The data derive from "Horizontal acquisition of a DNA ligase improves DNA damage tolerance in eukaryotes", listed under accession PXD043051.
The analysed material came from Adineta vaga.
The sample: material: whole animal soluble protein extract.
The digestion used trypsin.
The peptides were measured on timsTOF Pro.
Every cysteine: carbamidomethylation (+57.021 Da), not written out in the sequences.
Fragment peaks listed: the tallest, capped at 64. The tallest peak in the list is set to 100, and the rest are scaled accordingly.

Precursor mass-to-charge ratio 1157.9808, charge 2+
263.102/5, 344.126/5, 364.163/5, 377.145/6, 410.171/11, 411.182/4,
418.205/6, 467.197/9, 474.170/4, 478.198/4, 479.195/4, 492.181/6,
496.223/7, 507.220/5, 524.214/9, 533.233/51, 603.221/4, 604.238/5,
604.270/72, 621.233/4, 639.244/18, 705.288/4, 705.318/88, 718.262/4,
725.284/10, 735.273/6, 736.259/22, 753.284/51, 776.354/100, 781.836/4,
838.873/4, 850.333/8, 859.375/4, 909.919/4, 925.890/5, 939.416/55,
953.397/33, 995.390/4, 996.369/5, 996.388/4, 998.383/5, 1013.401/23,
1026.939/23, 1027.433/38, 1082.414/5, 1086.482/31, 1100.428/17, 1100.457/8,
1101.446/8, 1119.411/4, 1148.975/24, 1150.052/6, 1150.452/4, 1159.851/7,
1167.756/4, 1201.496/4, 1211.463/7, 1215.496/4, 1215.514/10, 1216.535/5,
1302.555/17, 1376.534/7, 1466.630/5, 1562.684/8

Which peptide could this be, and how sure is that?
DFFGGDNPYSEFYATADQDR
Posterior probability: 99%

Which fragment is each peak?
418.21 (y3); 533.23 (y4); 604.27 (y5); 705.32 (y6); 776.35 (y7); 939.42 (y8); 1086.48 (y9); 1215.51 (y10); 1302.56 (y11); 1562.68 (y13); 781.84 (y13++); 838.87 (y14++); 953.40 (y17++); 1026.94 (y18++); 1100.46 (y19++); 263.10 (b2); 410.17 (b3); 467.20 (b4); 524.21 (b5); 639.24 (b6); 753.28 (b7); 850.33 (b8); 1013.40 (b9); 1100.43 (b10); 1376.53 (b12); 621.23 (b6-H2O); 735.27 (b7-H2O); 736.26 (b7-NH3); 995.39 (b9-H2O); 996.37 (b9-NH3); 1082.41 (b10-H2O); 1211.46 (b11-H2O); 496.22 (a5); 725.28 (a7); 1148.98 (prec-H2O++); 377.15 (FGGD internal); 996.39 (b9-H2O isotope); 1027.43 (y18++ isotope)